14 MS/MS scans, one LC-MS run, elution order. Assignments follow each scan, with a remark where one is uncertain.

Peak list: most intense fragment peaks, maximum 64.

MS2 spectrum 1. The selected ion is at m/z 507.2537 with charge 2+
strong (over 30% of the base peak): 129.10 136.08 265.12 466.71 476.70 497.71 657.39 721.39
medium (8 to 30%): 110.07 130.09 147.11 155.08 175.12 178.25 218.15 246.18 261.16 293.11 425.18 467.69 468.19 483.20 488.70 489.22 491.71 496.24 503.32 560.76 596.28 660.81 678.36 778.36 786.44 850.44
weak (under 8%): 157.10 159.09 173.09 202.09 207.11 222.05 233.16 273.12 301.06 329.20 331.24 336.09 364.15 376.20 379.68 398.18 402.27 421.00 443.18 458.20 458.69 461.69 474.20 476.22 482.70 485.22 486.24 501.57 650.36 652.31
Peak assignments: 147.11 -> y1 +K; 218.15 -> y2 +A; 331.24 -> y3 +L; 402.27 -> y4 +A; 503.32 -> y5 +T; 650.36 -> y6 +M(+15.99); 721.39 -> y7 +A; 850.44 -> y8 +E; 293.11 -> b2 +YE; 364.15 -> b3 +A; 129.10 -> y1-H2O; 130.09 -> y1-NH3; 657.39 -> y7-CH4SO; 786.44 -> y8-CH4SO; 265.12 -> a2; 136.08 -> imm. Y
Peptide: YEAM(+15.99)TALAK (secure)
Bond coverage: 8 of 8; Measured neutral mass: 1012.493 Da; Order taken from the database: none

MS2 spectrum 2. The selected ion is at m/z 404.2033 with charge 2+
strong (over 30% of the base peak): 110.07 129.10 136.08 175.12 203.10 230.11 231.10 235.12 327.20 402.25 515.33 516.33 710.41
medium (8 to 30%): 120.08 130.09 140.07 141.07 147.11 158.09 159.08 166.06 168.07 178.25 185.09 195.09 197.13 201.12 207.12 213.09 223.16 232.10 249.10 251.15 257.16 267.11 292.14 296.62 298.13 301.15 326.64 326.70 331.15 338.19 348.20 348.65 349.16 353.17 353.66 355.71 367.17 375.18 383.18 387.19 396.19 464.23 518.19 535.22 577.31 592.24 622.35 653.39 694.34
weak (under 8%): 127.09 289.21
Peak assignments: 230.11 -> y2 +PN; 367.17 -> y3 +H; 464.23 -> y4 +P; 577.31 -> y5 +L; 231.10 -> b2 +TE; 349.16 -> y3-H2O; 213.09 -> b2-H2O; 203.10 -> a2; 348.20 -> internal LPH; 110.07 -> imm. H
Peptide: TELPHPN (uncertain)
Measured neutral mass: 806.392 Da

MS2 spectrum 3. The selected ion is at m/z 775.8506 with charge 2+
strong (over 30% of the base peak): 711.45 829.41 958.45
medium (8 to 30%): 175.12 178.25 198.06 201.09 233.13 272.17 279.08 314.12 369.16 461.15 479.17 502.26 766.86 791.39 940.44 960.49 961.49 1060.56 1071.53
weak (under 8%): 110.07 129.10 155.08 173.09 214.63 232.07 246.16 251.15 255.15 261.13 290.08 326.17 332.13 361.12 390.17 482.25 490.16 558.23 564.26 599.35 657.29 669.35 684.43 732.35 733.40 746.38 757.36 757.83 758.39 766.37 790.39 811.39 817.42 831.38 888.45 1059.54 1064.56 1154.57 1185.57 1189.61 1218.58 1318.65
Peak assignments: 175.12 -> y1 +R; 272.17 -> y2 +P; 502.26 -> y4 +TE; 732.35 -> y6 +TE; 829.41 -> y7 +P; 958.45 -> y8 +E; 1071.53 -> y9 +I; 1218.58 -> y10 +M(+15.99); 201.09 -> b2 +EA; 332.13 -> b3 +M; 479.17 -> b4 +M(+15.99); 255.15 -> y2-NH3; 811.39 -> y7-H2O; 940.44 -> y8-H2O; 1154.57 -> y10-CH4SO; 314.12 -> b3-H2O; 461.15 -> b4-H2O; 657.29 -> b6-CH4SO; 173.09 -> a2; 233.13 -> internal M(+15.99)I-CO; 261.13 -> internal M(+15.99)I; 279.08 -> internal MM(+15.99); 390.17 -> internal M(+15.99)IE
Peptide: EAMM(+15.99)IEPTETEPR at M+1 (secure)
Bond coverage: 9 of 12; Measured neutral mass: 1549.687 Da (M+1 peak); Order taken from the database: E1-A2, T8-E9, T10-E11

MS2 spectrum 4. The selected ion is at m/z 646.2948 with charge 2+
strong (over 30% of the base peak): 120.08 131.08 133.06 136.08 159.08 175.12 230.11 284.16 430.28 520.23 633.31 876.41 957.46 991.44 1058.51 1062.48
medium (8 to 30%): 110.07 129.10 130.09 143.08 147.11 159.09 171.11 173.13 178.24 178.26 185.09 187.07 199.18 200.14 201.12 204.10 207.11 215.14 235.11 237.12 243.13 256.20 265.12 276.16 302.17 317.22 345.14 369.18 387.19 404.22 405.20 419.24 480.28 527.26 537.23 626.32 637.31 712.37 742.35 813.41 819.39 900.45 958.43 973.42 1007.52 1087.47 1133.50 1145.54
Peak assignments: 147.11 -> y1 +K; 276.16 -> y2 +E; 405.20 -> y3 +E; 520.23 -> y4 +D; 633.31 -> y5 +L; 819.39 -> y6 +W; 876.41 -> y7 +G; 991.44 -> y8 +N(+0.98); 1062.48 -> y9 +A; 159.08 -> b2 +SA; 230.11 -> b3 +A; 129.10 -> y1-H2O; 130.09 -> y1-NH3; 387.19 -> y3-H2O; 973.42 -> y8-H2O; 131.08 -> a2; 143.08 -> internal AA; 187.07 -> internal AN(+0.98); 159.09 -> imm. W
Peptide: SAAAN(+0.98)GWLDEEK (secure)
Bond coverage: 10 of 11; Measured neutral mass: 1290.575 Da; Order taken from the database: S1-A2

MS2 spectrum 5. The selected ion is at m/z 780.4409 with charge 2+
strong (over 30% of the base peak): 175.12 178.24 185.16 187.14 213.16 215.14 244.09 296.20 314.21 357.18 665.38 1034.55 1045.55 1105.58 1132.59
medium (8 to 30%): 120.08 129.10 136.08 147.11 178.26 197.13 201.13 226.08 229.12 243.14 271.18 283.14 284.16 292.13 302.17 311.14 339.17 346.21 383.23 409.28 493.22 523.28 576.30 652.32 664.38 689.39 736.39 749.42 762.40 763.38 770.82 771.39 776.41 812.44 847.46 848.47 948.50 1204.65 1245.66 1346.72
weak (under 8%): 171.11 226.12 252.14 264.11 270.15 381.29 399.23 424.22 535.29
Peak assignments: 147.11 -> y1 +K; 346.21 -> y3 +AQ; 576.30 -> y5 +TE; 689.39 -> y6 +L; 776.41 -> y7 +S; 847.46 -> y8 +A; 424.22 -> y8^2; 948.50 -> y9 +T; 1045.55 -> y10 +P; 523.28 -> y10^2; 1132.59 -> y11 +S; 1245.66 -> y12 +I; 1346.72 -> y13 +T; 213.16 -> b2 +VI; 314.21 -> b3 +T; 129.10 -> y1-H2O; 296.20 -> b3-H2O; 409.28 -> b4-H2O; 185.16 -> a2; 252.14 -> internal PTA-H2O; 270.15 -> internal PTA; 284.16 -> internal TIS-H2O; 302.17 -> internal TIS; 357.18 -> internal SPTA
Peptide: VITISPTASLTEAQK at M+1 (secure)
Bond coverage: 11 of 14; Measured neutral mass: 1558.867 Da (M+1 peak); Order taken from the database: V1-I2, T11-E12, A13-Q14

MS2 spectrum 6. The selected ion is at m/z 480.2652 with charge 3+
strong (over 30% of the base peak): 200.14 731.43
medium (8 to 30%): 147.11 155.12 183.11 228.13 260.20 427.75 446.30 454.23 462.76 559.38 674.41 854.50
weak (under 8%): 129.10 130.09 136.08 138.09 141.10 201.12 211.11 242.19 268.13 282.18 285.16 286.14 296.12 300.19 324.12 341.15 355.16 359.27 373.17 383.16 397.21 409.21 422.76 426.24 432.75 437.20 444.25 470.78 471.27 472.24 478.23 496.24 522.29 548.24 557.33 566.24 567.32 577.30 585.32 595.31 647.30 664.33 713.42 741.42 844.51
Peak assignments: 147.11 -> y1 +K; 444.25 -> y7^2; 577.30 -> y9^2 +HE; 397.21 -> b7^2; 130.09 -> y1-NH3; 741.42 -> y6-NH3; 129.10 -> a2
Peptide: GVKHEEIDRQVK at M+1 (outside chance); else DLEAIVEHEVKR at M+1 (outside chance)
More than one sequence is compatible with the scan.
Measured neutral mass: 1437.774 Da (M+1 peak)

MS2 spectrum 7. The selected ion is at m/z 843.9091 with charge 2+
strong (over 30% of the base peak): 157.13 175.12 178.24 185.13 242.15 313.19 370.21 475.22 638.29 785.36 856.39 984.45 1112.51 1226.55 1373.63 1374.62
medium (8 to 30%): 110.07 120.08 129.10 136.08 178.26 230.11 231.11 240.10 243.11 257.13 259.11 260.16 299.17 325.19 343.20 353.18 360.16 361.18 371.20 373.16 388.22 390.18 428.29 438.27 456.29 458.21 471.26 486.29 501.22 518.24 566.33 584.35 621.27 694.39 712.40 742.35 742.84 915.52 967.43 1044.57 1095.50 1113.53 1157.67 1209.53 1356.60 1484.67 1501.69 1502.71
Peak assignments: 175.12 -> y1 +R; 361.18 -> y3 +GE; 475.22 -> y4 +N; 638.29 -> y5 +Y; 785.36 -> y6 +F; 856.39 -> y7 +A; 984.45 -> y8 +Q; 1112.51 -> y9 +Q; 1226.55 -> y10 +N; 1373.63 -> y11 +F; 1501.69 -> y12 +Q; 185.13 -> b2 +AI; 313.19 -> b3 +Q; 621.27 -> y5-NH3; 967.43 -> y8-NH3; 1209.53 -> y10-NH3; 1356.60 -> y11-NH3; 1484.67 -> y12-NH3; 742.35 -> y12-H2O^2; 157.13 -> a2; 242.15 -> internal IQ; 243.11 -> internal NQ; 257.13 -> internal QQ; 390.18 -> internal QFN; 120.08 -> imm. F; 136.08 -> imm. Y; 1374.62 -> y11 isotope
Peptide: AIQFNQQAFYNGER at M+1 (secure)
Bond coverage: 11 of 13; Measured neutral mass: 1685.804 Da (M+1 peak); Order taken from the database: A1-I2, G12-E13

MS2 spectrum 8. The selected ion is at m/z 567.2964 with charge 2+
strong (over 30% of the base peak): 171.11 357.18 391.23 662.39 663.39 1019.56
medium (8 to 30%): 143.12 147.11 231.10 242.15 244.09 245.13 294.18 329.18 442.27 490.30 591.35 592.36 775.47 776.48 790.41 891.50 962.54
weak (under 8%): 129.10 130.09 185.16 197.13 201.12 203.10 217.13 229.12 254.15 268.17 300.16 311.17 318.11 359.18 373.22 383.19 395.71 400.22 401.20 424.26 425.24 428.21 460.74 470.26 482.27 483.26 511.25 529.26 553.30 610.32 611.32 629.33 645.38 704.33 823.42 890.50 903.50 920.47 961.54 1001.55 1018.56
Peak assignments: none
Peptide: not identified
Measured neutral mass: 1132.578 Da

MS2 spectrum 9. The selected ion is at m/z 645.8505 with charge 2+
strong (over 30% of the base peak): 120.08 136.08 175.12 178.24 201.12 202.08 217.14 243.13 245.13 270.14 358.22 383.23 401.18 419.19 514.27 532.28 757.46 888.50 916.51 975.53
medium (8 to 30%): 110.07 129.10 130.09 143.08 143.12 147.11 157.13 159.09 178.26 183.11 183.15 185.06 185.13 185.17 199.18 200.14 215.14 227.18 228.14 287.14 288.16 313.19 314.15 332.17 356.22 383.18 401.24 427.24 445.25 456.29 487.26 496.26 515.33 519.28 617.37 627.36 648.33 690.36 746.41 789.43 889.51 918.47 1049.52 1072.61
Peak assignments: 175.12 -> y1 +R; 515.33 -> y4 +LNL; 757.46 -> y6 +IE; 888.50 -> y7 +M; 975.53 -> y8 +S; 202.08 -> b2 +SN; 185.06 -> b2-NH3; 332.17 -> internal ISM; 356.22 -> internal IEL; 445.25 -> internal ISMI; 487.26 -> internal MIEL
Peptide: SNISMIELNLR at M+1 (secure)
Bond coverage: 6 of 10; Measured neutral mass: 1289.686 Da (M+1 peak); Order taken from the database: S1-N2, I6-E7, L8-L10

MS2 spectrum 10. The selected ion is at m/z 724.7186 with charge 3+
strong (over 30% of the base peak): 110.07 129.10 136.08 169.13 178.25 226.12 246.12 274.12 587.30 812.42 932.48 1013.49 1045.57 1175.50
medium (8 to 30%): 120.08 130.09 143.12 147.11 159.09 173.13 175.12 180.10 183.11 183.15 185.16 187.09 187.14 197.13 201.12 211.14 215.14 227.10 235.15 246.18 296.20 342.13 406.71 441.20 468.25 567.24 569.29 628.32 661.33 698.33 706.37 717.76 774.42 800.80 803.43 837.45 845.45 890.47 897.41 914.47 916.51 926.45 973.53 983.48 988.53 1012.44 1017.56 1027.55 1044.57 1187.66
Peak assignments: 147.11 -> y1 +K; 246.18 -> y2 +V; 587.30 -> y5 +PED; 812.42 -> y7 +PQ; 406.71 -> y7^2; 926.45 -> y8 +N; 1013.49 -> y9 +S; 661.33 -> b6; 774.42 -> b7 +I; 845.45 -> b8 +A; 932.48 -> b9 +S; 1045.57 -> b10 +L; 129.10 -> y1-H2O; 130.09 -> y1-NH3; 569.29 -> y5-H2O; 698.33 -> y6-NH3; 914.47 -> b9-H2O; 1027.55 -> b10-H2O; 342.13 -> internal PED; 441.20 -> internal PEDV; 567.24 -> internal PQPED; 120.08 -> imm. F
Peptide: KPSNFSIASLLSNPQPEDVK at M+1 (secure)
Bond coverage: 11 of 19; Measured neutral mass: 2171.134 Da (M+1 peak); Order taken from the database: K1-S6, P14-Q15, P16-D18

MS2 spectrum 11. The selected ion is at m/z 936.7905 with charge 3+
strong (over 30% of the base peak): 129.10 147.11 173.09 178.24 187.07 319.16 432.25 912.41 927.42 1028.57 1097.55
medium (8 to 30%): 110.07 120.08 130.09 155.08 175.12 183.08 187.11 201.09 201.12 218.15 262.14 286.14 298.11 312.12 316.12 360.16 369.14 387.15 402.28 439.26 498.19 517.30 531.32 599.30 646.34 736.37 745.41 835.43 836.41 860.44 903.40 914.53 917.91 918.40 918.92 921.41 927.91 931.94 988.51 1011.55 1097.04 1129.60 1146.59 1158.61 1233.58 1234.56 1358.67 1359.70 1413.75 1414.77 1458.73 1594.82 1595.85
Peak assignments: 147.11 -> y1 +K; 218.15 -> y2 +A; 402.28 -> y4 +AL; 517.30 -> y5 +D; 646.34 -> y6 +E; 745.41 -> y7 +V; 860.44 -> y8 +D; 988.51 -> y9 +Q; 1158.61 -> y11 +GI; 1358.67 -> y13 +AE; 1594.82 -> y15 +HV; 1146.59 -> y22^2; 201.09 -> b2 +EA; 387.15 -> b4 +EG; 129.10 -> y1-H2O; 130.09 -> y1-NH3; 201.12 -> y2-NH3; 183.08 -> b2-H2O; 312.12 -> b3-H2O; 369.14 -> b4-H2O; 498.19 -> b5-H2O; 173.09 -> a2; 286.14 -> internal GEV; 298.11 -> internal EGE-H2O; 316.12 -> internal EGE; 110.07 -> imm. H; 120.08 -> imm. F
Peptide: EAEGEVGSGFHIHVAEGIQDVEDALAK at M+1 (secure)
Bond coverage: 14 of 26; Measured neutral mass: 2807.350 Da (M+1 peak); Order taken from the database: E1-A2, E3-G4, V6-I12, H13-V14, A15-E16, G17-I18, A24-L25

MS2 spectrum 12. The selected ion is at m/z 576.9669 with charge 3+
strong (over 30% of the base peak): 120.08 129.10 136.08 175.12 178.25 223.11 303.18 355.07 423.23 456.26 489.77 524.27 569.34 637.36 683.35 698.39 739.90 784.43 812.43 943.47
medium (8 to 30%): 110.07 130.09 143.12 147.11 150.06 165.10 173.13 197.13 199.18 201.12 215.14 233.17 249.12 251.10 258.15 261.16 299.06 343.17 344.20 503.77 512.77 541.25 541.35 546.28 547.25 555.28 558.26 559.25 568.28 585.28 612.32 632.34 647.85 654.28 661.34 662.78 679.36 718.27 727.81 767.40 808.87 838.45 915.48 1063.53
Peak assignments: 147.11 -> y1 +K; 423.23 -> y3 +FE; 524.27 -> y4 +T; 637.36 -> y5 +I; 784.43 -> y6 +F; 915.48 -> y7 +M; 343.17 -> b3 +RGE; 456.26 -> b4 +L; 569.34 -> b5 +L; 698.39 -> b6 +E; 812.43 -> b7 +N; 943.47 -> b8 +M; 129.10 -> y1-H2O; 130.09 -> y1-NH3; 258.15 -> y2-H2O; 767.40 -> y6-NH3; 541.35 -> a5; 120.08 -> imm. F
Peptide: RGELLENMFITFEK at M+2 (secure)
Bond coverage: 10 of 13; Measured neutral mass: 1727.879 Da (M+2 peak); Order taken from the database: R1-E3, F12-E13

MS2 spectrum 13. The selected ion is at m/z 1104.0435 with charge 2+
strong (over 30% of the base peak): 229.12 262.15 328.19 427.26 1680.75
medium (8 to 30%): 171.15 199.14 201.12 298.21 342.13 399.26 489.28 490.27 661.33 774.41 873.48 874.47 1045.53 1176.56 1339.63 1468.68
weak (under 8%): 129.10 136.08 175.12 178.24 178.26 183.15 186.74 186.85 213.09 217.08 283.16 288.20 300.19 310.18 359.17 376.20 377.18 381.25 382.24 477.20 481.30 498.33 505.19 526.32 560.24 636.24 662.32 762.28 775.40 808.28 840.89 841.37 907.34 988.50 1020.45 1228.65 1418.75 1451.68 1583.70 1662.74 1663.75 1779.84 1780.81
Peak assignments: 175.12 -> y1 +R; 262.15 -> y2 +S; 376.20 -> y3 +N; 489.28 -> y4 +L; 661.33 -> y6 +GD; 774.41 -> y7 +I; 873.48 -> y8 +V; 988.50 -> y9 +D; 1045.53 -> y10 +G; 1176.56 -> y11 +M; 1339.63 -> y12 +Y; 1468.68 -> y13 +E; 1583.70 -> y14 +D; 1680.75 -> y15 +P; 840.89 -> y15^2; 1779.84 -> y16 +V; 229.12 -> b2 +VE; 328.19 -> b3 +V; 427.26 -> b4 +V; 526.32 -> b5 +V; 359.17 -> y3-NH3; 1662.74 -> y15-H2O; 310.18 -> b3-H2O; 201.12 -> a2; 300.19 -> a3; 399.26 -> a4; 498.33 -> a5; 171.15 -> internal VV-CO; 199.14 -> internal VV; 213.09 -> internal PD; 298.21 -> internal VVV; 342.13 -> internal PDE; 505.19 -> internal PDEY; 136.08 -> imm. Y; 1663.75 -> y15-H2O isotope
Peptide: VEVVVPDEYMGDVIGDLNSR at M+1 (secure)
Bond coverage: 17 of 19; Measured neutral mass: 2206.072 Da (M+1 peak); Order taken from the database: V1-E2, G15-D16

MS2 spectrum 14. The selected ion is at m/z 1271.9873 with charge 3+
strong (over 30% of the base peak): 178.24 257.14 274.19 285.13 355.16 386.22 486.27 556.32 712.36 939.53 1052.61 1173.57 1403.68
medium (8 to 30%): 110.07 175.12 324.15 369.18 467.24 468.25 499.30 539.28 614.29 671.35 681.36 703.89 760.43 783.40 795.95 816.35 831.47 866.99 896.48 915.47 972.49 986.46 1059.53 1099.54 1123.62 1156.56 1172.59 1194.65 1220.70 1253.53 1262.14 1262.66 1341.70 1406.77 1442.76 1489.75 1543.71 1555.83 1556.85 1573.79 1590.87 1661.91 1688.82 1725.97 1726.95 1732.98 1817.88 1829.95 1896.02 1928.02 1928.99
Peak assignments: 175.12 -> y1 +R; 386.22 -> y3 +PN; 499.30 -> y4 +L; 556.32 -> y5 +G; 671.35 -> y6 +N(+0.98); 915.47 -> y8 +PF; 972.49 -> y9 +G; 1059.53 -> y10 +S; 1173.57 -> y11 +N; 1403.68 -> y13 +MV; 1573.79 -> y15 +GI; 1688.82 -> y16 +D; 1817.88 -> y17 +E; 939.53 -> b9; 1052.61 -> b10 +L; 1220.70 -> b12 +PA; 1406.77 -> b14 +GE; 703.89 -> b14^2; 760.43 -> b15^2 +L; 1590.87 -> b16 +A; 795.95 -> b16^2; 1661.91 -> b17 +A; 831.47 -> b17^2; 1732.98 -> b18 +A; 866.99 -> b18^2; 1896.02 -> b19 +Y; 369.18 -> y3-NH3; 1156.56 -> y11-NH3; 274.19 -> b5-H2O^2; 1262.14 -> b25-NH3^2; 355.16 -> internal PAGE; 468.25 -> internal PAGEL; 539.28 -> internal PAGELA; 1262.66 -> b25-NH3^2 isotope
Peptide: VVIRPASSELPAGELAAAYVEDGIMVNSGPFN(+0.98)GLPNR at M+2 (probable)
Bond coverage: 22 of 36; Measured neutral mass: 3812.940 Da (M+2 peak); Order taken from the database: V1-E9, P11-A12, G13-E14, G23-I24, M25-V26, P30-F31, P35-N36

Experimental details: Taxon: Moorella thermoacetica ATCC 39073. Recorded for this sample: strain: ATCC 39073. The digestion used trypsin. How were the spectra acquired? On Orbitrap Fusion Lumos, using HCD.